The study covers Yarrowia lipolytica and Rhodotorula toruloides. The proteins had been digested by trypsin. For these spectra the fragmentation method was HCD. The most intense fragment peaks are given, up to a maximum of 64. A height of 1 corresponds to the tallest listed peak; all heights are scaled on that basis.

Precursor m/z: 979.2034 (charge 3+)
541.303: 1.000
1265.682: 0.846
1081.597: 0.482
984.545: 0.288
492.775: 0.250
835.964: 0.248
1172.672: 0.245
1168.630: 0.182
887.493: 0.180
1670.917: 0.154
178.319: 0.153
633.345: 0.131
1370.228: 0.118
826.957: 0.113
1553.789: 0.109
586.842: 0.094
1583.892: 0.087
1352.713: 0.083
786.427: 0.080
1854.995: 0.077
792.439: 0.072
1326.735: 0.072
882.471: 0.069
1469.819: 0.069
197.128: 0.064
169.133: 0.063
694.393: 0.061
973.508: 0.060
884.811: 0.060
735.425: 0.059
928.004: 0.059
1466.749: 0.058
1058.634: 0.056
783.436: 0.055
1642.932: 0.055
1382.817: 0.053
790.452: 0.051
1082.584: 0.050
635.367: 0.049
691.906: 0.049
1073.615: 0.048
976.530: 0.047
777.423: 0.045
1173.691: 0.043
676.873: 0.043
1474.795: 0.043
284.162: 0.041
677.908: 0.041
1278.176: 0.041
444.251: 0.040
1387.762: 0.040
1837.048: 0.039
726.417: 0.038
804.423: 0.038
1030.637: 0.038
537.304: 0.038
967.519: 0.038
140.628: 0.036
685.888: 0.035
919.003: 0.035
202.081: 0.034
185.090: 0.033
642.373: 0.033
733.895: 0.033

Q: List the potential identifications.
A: VPSPPTRPLLNPLSNSPSPPPSSGSLLAR, probability 99%

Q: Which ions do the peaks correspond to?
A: 169.133 a2, 185.090 internal-PS, 197.128 b2, 202.081 internal-SN, 284.162 b3, 444.251 y9^2, 492.775 y10^2, 541.303 y11^2, 586.842 b11^2, 633.345 y13^2, 635.367 b12^2, 691.906 b13^2, 726.417 b14-H2O^2, 783.436 b15-H2O^2, 792.439 b15^2, 826.957 b16-H2O^2, 835.964 b16^2, 882.471 y18^2, 887.493 y9, 919.003 b18-H2O^2, 928.004 b18^2, 967.519 y10-NH3, 976.530 b19^2, 984.545 y10, 1030.637 a10, 1058.634 b10, 1081.597 y11, 1168.630 y12, 1172.672 b11, 1265.682 y13, 1326.735 y26^2, 1352.713 y14, 1370.228 y27^2, 1382.817 b13, 1466.749 y15, 1553.789 y16, 1583.892 b15, 1642.932 a16, 1670.917 b16, 1854.995 b18

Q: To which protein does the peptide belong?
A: Uncharacterized protein (AAT19DRAFT_8723, A0A2T0AI15, Rhodotorula toruloides), residues 108 to 136; it is shared, with other genes numbering 1.

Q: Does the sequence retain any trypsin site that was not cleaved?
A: No missed sites.

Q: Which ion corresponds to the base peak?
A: Peak at m/z 541.303, assigned y11^2: the last 11 residues (PPPSSGSLLAR), charge 2+.